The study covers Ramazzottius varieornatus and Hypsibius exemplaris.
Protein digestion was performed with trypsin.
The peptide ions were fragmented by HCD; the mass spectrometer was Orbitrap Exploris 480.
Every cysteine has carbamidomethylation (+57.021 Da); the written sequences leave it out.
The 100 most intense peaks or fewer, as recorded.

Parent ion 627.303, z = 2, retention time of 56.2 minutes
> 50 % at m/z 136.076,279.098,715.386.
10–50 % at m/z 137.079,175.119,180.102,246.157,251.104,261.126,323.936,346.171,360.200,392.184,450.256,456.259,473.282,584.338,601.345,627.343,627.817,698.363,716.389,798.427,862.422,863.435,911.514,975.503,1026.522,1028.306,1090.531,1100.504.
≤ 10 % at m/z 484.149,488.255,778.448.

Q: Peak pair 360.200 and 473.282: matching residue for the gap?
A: Gap of 113.082 observed, consistent with residue mass 113.084 for leucine or isoleucine (L/I).

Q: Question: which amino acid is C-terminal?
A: Arginine (R)

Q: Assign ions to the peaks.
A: 136.076 is imm Y, 137.079 is imm Y iso1, 175.119 is y1+, 246.157 is y2+, 251.104 is a2+, 261.126 is internal LM[Oxidation], 279.098 is b2+, 360.200 is y3+, 392.184 is b3+, 456.259 is y4-NH3+, 473.282 is y4+, 488.255 is y8++, 601.345 is y5+, 698.363 is y6-NH3+, 715.386 is y6+, 716.389 is y6+ iso1, 798.427 is y7-CH4SO+, 862.422 is y7+, 911.514 is y8-CH4SO+, 975.503 is y8+, 1090.531 is y9+

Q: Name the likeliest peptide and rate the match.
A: YDLM[Oxidation]NQINAR
Posterior probability: 99%

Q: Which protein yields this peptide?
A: Hydroxysteroid dehydrogenase-like protein 2 (RvY_14969-1, A0A1D1VUW1, Ramazzottius varieornatus), residues 117 to 126 (other genes whose proteins hold it: 1).

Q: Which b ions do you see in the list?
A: b2 and b3.

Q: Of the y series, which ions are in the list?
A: y1, y2, y3, y4, y5, y6, y7, y8 and y9.